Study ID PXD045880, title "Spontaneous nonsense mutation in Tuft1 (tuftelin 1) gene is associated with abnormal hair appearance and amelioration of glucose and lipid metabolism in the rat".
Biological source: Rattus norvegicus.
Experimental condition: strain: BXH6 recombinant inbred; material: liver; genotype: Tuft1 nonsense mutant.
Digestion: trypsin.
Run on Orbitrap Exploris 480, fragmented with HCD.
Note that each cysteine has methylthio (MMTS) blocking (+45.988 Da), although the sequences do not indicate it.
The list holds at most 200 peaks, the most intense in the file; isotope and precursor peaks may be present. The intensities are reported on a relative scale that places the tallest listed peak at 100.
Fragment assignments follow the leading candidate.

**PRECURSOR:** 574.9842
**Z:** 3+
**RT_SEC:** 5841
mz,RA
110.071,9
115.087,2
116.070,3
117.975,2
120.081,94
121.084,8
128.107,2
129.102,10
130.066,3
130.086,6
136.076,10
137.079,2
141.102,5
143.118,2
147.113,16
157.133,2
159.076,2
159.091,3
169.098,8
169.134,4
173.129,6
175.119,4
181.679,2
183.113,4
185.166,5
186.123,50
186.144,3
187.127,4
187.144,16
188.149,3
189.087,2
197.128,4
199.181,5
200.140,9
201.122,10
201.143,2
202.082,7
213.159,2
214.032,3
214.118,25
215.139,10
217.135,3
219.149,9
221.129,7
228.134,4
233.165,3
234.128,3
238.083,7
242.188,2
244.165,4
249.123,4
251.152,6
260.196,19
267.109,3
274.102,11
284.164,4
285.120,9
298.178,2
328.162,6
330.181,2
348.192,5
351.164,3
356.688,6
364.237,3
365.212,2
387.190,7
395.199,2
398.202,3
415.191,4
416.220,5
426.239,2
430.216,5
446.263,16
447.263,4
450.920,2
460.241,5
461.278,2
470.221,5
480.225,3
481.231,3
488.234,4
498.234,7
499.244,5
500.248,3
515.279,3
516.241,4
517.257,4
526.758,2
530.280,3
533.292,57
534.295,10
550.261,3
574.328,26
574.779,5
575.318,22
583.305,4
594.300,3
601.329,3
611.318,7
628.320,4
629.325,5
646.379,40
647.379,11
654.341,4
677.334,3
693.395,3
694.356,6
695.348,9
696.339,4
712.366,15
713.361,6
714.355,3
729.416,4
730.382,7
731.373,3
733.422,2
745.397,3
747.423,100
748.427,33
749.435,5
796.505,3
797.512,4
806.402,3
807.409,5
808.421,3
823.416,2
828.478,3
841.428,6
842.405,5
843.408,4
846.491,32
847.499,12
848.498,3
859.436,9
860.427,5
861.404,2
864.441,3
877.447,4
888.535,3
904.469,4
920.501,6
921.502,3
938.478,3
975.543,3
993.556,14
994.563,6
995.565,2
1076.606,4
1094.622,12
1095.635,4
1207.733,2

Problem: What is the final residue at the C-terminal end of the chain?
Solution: Residue: lysine (K).

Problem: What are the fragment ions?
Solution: 147.113 y1; 260.196 y2; 446.263 y4; 533.292 y5; 646.379 y6; 747.423 y7; 846.491 y8; 993.556 y9; 1094.622 y10; 214.118 b2; 328.162 b3; 415.191 b4; 516.241 b5; 629.325 b6; 730.382 b7; 877.447 b8; 129.102 y1-H2O; 130.086 y1-NH3; 242.188 y2-H2O; 515.279 y5-H2O; 729.416 y7-H2O; 365.212 y7-H2O(2+); 828.478 y8-H2O; 975.543 y9-H2O; 1076.606 y10-H2O; 498.234 b5-H2O; 611.318 b6-H2O; 712.366 b7-H2O; 859.436 b8-H2O; 860.427 b8-NH3; 186.123 a2; 601.329 a6; 173.129 internal VT-CO; 183.113 internal VT-H2O; 187.144 internal TL-CO; 189.087 internal ST; 197.128 internal TL-H2O; 201.122 internal VT; 202.082 internal NS; 215.139 internal TL; 221.129 internal TF-CO; 249.123 internal TF; 274.102 internal SGE; 330.181 internal TFV-H2O; 348.192 internal TFV; 387.190 internal LSGE; 461.278 internal LTFV; 120.081 immonium F; 121.084 immonium F+i; 187.127 a2+i; 188.149 internal TL-CO+i; 447.263 y4+i; 534.295 y5+i; 647.379 y6+i; 748.427 y7+i; 749.435 y7+2i; 847.499 y8+i; 848.498 y8+2i; 994.563 y9+i; 995.565 y9+2i; 1095.635 y10+i

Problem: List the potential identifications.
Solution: NVNSTLTFVTLSGELK
Est. probability: 0.99

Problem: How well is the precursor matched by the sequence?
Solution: Theory gives m/z 574.9806; the error is then +6.3 ppm.

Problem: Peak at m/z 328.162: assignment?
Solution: The ion observed at m/z 328.162 is b3. It represents the first 3 residues (NVN), charge 1+.

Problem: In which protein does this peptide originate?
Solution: Phenazine biosynthesis-like domain-containing protein (Pbld, Q68G31), residues 96 to 111 (other genes whose proteins hold it: 1).

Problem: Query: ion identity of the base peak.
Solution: That's y7 at m/z 747.423, in other words the last 7 residues (TLSGELK), charge 1+.